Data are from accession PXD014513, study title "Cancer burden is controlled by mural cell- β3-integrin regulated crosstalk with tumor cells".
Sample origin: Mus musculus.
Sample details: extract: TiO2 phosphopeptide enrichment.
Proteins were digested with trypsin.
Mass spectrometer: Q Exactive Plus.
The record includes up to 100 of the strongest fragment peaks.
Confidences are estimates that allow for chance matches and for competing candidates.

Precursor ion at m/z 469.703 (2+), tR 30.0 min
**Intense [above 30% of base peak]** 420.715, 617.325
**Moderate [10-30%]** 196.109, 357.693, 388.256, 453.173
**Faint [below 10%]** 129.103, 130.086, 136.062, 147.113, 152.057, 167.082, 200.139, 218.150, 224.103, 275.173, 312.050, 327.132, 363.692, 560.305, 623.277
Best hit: GS[+79.9663]PGGDLGAK (prob. 0.99)
Chemical formula: C35H60N11O17P
Explained intensity: 92%
Bonds covered: 7 of 9
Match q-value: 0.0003
Taxon: Mus musculus
Neutral mass: 937.391 Da
Ion assignments:
129.103	y1-H2O
130.086	y1-NH3
147.113	y1
200.139	y2-H2O
218.150	y2
224.103	b3-H3PO4
275.173	y3
327.132	int(PGGD)
357.693	y8++
388.256	y4
420.715	precursor-H3PO4++
453.173	b6-H3PO4
560.305	y6
617.325	y7
623.277	b8-H3PO4